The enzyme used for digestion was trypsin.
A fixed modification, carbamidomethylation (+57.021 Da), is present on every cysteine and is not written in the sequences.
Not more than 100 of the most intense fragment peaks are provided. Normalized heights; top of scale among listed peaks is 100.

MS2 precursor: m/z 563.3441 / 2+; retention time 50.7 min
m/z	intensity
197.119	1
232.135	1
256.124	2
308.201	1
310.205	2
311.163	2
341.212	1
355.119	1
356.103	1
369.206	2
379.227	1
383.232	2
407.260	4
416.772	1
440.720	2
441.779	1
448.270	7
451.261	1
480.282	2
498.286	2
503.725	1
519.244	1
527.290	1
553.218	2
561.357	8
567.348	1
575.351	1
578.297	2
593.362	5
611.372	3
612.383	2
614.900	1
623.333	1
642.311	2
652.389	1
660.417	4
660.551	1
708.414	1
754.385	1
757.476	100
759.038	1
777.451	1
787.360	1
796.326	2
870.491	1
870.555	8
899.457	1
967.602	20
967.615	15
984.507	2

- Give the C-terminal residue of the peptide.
  K, that is, lysine.

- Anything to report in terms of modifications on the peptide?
  No, none to report.

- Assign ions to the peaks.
  b3 (256.124), a4 (341.212), b4 (369.206), int. APLP (379.227), int. PLPV (407.260), y4 (448.270), int. PVIST (498.286), y5 (561.357), int. PVISTL (611.372), y6 (660.417), y7 (757.476), y8 (870.555), y9 (967.615)

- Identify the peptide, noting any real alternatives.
  #1 SAPLPVISTLK (prob. 0.99)

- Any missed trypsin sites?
  No missed cleavages.

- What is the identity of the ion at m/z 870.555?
  m/z 870.555 is assigned as y8, that is, the last 8 residues (LPVISTLK), charge 1+.

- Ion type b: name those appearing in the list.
  b3 and b4.